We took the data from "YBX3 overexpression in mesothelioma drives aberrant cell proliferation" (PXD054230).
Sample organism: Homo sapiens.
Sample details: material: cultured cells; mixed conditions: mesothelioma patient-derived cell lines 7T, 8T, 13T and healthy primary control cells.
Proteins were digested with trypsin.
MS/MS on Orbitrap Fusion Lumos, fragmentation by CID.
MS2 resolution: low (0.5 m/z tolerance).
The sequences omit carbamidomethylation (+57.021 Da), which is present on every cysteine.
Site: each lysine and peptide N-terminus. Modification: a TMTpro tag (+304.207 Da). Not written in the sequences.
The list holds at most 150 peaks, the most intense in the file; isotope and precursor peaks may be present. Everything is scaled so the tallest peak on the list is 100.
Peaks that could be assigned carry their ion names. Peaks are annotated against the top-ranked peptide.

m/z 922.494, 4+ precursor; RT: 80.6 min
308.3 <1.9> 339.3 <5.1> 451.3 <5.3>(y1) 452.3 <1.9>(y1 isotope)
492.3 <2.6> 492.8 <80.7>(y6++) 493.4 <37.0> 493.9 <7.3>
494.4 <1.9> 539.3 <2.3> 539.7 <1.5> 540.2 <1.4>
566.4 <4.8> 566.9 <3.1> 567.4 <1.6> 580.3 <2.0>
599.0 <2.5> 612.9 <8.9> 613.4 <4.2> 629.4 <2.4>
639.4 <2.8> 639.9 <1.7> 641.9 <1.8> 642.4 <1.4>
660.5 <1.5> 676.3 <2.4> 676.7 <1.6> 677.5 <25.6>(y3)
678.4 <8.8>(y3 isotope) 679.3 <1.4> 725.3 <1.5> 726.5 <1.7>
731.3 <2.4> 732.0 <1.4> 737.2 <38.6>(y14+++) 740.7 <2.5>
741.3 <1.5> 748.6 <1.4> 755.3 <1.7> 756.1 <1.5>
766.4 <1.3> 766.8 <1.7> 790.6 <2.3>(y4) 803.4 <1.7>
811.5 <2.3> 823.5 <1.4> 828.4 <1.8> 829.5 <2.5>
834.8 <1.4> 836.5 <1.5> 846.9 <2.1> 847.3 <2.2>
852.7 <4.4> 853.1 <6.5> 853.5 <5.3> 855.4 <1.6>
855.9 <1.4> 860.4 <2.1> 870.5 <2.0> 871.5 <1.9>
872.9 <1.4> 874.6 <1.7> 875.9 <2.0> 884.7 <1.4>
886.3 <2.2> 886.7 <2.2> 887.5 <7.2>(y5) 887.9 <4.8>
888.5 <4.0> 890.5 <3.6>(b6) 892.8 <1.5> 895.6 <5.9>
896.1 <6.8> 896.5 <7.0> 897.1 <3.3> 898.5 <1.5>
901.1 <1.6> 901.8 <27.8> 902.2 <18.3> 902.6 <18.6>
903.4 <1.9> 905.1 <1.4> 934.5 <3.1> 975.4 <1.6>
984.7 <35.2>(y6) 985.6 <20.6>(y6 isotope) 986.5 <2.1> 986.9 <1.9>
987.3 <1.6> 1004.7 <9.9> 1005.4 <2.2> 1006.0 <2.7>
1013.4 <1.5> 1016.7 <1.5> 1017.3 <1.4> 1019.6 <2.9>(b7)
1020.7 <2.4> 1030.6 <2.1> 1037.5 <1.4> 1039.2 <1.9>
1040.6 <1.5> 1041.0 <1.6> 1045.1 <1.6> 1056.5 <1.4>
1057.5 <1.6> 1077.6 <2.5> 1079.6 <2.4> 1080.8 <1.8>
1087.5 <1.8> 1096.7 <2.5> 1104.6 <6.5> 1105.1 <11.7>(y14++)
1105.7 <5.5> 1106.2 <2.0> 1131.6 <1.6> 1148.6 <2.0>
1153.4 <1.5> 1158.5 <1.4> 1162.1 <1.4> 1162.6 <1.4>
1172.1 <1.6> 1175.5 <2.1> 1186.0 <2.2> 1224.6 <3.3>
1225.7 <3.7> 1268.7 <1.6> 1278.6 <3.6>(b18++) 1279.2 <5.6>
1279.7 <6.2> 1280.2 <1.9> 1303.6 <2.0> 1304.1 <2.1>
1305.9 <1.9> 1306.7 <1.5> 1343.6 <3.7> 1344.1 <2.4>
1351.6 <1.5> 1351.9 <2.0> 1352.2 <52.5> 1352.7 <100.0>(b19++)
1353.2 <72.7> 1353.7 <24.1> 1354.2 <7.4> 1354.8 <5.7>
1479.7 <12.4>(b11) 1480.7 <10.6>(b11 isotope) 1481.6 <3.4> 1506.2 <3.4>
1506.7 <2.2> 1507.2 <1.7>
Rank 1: VATLNSEEESDPPTYKDAFPPLPEK
Reliability: near certain
Mods: only the fixed ones | Theoretical neutral mass: 3685.9549 Da | Share of listed intensity explained: 39% | Bonds covered: 9 of 24 | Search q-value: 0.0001 | From protein: Vigilin (HDLBP, Q00341) | Position in protein: 26-50 | Protein's organism: Homo sapiens | Observed mass: 3685.947 Da | Residues the ladder does not order: V1-S6, E8-D11, P12-A18, P23-E24